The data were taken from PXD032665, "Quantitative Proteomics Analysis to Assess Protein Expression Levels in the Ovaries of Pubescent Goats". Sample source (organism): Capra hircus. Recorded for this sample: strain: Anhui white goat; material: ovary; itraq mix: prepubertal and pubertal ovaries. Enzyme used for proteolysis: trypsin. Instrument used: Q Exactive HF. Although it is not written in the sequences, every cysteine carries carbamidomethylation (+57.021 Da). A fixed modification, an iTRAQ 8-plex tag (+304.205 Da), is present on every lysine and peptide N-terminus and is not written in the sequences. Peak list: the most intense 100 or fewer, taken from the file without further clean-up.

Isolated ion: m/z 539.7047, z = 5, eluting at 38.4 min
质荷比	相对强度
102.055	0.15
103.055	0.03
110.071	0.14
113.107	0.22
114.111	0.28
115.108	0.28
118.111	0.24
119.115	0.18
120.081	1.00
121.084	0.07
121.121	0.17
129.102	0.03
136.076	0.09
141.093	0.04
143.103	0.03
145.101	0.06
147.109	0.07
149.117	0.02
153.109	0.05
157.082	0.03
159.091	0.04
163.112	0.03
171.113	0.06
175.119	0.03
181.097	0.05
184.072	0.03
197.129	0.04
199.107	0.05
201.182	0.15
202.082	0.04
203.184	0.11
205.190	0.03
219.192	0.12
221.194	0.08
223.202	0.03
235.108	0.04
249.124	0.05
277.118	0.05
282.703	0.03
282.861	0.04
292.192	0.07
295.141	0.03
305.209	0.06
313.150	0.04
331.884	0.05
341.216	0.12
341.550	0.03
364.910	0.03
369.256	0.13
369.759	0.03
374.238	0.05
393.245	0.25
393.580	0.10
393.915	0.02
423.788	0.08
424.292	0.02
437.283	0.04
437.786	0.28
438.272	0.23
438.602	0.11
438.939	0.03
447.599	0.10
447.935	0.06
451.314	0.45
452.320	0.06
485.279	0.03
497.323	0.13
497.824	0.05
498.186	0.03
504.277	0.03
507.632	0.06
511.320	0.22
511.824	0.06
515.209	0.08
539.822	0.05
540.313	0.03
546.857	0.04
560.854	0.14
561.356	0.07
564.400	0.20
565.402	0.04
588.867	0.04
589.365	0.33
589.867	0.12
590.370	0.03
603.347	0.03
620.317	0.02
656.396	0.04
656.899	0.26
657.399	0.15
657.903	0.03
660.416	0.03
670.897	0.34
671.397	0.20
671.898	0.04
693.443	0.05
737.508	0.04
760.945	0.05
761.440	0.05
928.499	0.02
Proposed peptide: KHFVGYPTNSDFELK
Confidence: 99%
Modified residues: only the fixed ones; Monoisotopic mass: 2693.4945 Da; Explained intensity: 61%; Bond coverage: 9 of 14; Measured neutral mass: 2693.487 Da; Order not shown by the fragments: P7-F12
Assignments: immonium E (102.055); immonium H (110.071); reporter ion (113.107); reporter ion (114.111); reporter ion (115.108); reporter ion (118.111); reporter ion (119.115); reporter ion (121.121); immonium Y (136.076); internal-PT-CO (171.113); internal-PT-H2O (181.097); internal-NS-H2O (184.072); internal-PT (199.107); internal-NS (202.082); internal-FE-CO (249.124); internal-FE (277.118); y2^2+ (282.703); b2^3+ (292.192); internal-PTN-H2O (295.141); cleaved tag (305.209); internal-PTN (313.150); b3^3+ (341.216); b3^3+ M+1 (341.550); b1^2+ (369.256); b1^2+ M+1 (369.759); b4^3+ (374.238); b5^3+ (393.245); b5^3+ M+1 (393.580); b5^3+ M+2 (393.915); b2^2+ (437.786); b6^3+ (447.599); b6^3+ M+1 (447.935); y1 (451.314); y1 M+1 (452.320); b3^2+ (511.320); b3^2+ M+1 (511.824); internal-PTNSD (515.209); b4^2+ (560.854); b4^2+ M+1 (561.356); y2 (564.400); y2 M+1 (565.402); b5^2+ (589.365); b5^2+ M+1 (589.867); b5^2+ M+2 (590.370); b6^2+ (670.897); b6^2+ M+1 (671.397); b6^2+ M+2 (671.898); y3 (693.443); b1 (737.508); b8-H2O^2+ (760.945); b8-H2O^2+ M+1 (761.440)